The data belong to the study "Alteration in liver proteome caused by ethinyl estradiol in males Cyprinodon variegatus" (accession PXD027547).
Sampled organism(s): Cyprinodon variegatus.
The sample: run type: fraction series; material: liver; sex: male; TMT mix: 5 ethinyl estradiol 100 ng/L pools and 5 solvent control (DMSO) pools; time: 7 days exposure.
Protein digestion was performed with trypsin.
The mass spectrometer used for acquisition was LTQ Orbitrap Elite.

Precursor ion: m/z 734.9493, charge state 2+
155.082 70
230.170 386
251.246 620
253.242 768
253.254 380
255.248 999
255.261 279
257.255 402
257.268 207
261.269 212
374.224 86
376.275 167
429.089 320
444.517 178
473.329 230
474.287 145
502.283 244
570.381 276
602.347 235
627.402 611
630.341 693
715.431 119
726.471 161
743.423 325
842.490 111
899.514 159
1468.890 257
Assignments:
ion	m/z
y(1) +K[+229.1629]	376.275
y(2) +P	473.329
y(3) +P	570.381
y(4) +G	627.402
y(5) +V	726.471
b(2) +[+229.1629]-SG	374.224
b(3) +Q	502.283
b(4) +Q	630.341
b(5) +I	743.423
b(6) +V	842.490
b(7) +G	899.514
a(3)	474.287
a(4)	602.347
a(5)	715.431
precursor	1468.890
whole tag	230.170
Possible peptides:
- [+229.1629]-SGQQIVGPPK[+229.1629] - 99%
PTMs: a TMT 6/10/11-plex tag on the N-terminus and a TMT 6/10/11-plex tag on K10; Molecular formula: C60[13C]8H115N15[15N]2O18; Monoisotopic mass: 1467.8815 Da